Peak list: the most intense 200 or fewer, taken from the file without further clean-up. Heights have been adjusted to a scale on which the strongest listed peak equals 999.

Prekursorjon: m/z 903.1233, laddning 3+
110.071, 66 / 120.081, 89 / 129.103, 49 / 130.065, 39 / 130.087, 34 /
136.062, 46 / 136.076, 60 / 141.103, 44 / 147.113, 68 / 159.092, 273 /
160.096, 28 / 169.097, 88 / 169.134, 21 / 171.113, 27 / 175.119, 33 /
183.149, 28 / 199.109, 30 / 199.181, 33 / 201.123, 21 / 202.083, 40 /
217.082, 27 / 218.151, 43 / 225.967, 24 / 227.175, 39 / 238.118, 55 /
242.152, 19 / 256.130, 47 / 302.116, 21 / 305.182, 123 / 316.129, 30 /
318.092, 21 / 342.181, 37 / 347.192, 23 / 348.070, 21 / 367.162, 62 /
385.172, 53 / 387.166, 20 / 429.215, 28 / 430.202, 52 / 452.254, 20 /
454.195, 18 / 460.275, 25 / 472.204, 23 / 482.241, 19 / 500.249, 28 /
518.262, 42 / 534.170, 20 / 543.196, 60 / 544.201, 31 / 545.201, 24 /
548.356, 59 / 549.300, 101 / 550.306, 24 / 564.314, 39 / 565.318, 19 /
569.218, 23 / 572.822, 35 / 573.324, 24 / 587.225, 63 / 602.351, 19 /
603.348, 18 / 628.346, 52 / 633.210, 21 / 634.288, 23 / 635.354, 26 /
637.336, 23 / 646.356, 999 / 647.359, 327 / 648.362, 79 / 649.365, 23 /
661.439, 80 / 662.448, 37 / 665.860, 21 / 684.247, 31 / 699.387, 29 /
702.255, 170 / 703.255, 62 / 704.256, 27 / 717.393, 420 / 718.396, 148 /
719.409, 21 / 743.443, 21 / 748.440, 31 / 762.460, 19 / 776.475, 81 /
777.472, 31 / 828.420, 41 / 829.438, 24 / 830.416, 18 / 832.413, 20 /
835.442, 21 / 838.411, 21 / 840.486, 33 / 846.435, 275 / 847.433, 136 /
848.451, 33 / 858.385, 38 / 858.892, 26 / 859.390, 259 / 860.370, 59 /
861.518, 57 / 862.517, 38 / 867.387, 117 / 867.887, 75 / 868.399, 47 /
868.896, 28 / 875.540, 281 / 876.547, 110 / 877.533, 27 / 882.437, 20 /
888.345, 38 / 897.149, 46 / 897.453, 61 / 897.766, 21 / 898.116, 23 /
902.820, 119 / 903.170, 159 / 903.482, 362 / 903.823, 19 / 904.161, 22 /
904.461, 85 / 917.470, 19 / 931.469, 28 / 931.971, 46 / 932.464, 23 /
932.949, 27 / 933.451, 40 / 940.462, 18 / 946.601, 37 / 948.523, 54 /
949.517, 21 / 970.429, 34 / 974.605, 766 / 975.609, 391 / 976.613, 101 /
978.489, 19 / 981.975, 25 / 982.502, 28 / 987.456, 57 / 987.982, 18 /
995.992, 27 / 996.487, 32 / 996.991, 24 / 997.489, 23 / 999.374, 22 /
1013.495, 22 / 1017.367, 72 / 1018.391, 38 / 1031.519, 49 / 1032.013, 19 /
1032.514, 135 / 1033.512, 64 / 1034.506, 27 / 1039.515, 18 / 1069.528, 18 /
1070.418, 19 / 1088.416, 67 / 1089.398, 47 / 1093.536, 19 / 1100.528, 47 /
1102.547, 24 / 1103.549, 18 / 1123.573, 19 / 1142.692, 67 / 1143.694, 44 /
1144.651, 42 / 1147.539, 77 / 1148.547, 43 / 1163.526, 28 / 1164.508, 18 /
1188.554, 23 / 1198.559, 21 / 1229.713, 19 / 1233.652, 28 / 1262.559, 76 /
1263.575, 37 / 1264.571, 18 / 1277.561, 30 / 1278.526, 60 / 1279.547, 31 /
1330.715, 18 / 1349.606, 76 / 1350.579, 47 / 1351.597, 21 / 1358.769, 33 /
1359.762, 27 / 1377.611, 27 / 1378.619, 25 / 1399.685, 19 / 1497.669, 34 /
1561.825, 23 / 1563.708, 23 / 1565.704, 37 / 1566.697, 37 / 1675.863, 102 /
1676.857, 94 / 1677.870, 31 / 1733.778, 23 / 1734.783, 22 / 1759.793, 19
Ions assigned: immonium H 110.071 | immonium F 120.081 | y1-H2O+ 129.103 | y1-NH3+ 130.087 | internal PA-CO 141.103 | y1+ 147.113 | immonium W 159.092 | immonium W 13C 160.096 | internal PA 169.097 | a2+ 199.181 | y2-NH3+ 201.123 | internal SE 217.082 | y2+ 218.151 | b2+ 227.175 | internal PAS-H2O 238.118 | internal PAS 256.130 | internal DW 302.116 | y3+ 305.182 | internal WE 316.129 | internal SDD 318.092 | internal PPF 342.181 | internal PASE 385.172 | internal WEA 387.166 | internal PPFS 429.215 | y4+ 452.254 | internal PASES 472.204 | internal PPFSA 500.249 | b5+ 548.356 | y5+ 549.300 | y5+ 13C 550.306 | y6-H2O+ 628.346 | y6+ 646.356 | y6+ 13C 647.359 | y6+ 13C2 648.362 | y6+ 13C3 649.365 | b6+ 661.439 | b6+ 13C 662.448 | y7-H2O+ 699.387 | y7+ 717.393 | y7+ 13C 718.396 | y8-H2O+ 828.420 | y8+ 846.435 | y8+ 13C 847.433 | y16-H2O++ 858.385 | y16-H2O++ 13C 858.892 | y16++ 867.387 | y16++ 13C 867.887 | b8+ 875.540 | b8+ 13C 876.547 | precursor-NH3+++ 897.453 | b17++ 931.469 | b17++ 13C 931.971 | b9+ 974.605 | b9+ 13C 975.609 | b9+ 13C2 976.613 | b18++ 995.992 | b18++ 13C 996.487 | b18++ 13C2 996.991 | b18++ 13C3 997.489 | b19++ 1031.519 | b19++ 13C 1032.013 | y9+ 1032.514 | y9+ 13C 1033.512 | y9+ 13C2 1034.506 | b11+ 1142.692 | b11+ 13C 1143.694 | y10+ 1147.539 | y10+ 13C 1148.547 | y11+ 1262.559 | y12+ 1349.606 | b13+ 1358.769 | b13+ 13C 1359.762 | b16+ 1675.863 | b16+ 13C 1676.857 | b16+ 13C2 1677.870 | y16+ 1733.778 | y16+ 13C 1734.783
Sequences that fit:
- LLLAHIDVVPASESDDWEAPPFSAK (confidence 99%)
Elemental formula: C124H187N29O39
Explained intensity: 61%
Backbone bonds with an ion: 18 of 24
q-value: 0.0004
Source protein: Peptidase M20 domain containing 1, tandem duplicate 1 (pm20d1.2, A0A8D3BVX3)
Location: 139-163
Precursor neutral mass: 2706.348 Da

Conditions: Sample organism: Scophthalmus maximus. Sample details: material: liver lipid droplets; time: 48 hours post-injection; treatment: PBS injection (control). The peptides result from digestion with trypsin. For these measurements the instrument was Q Exactive HF and fragmentation was done by HCD.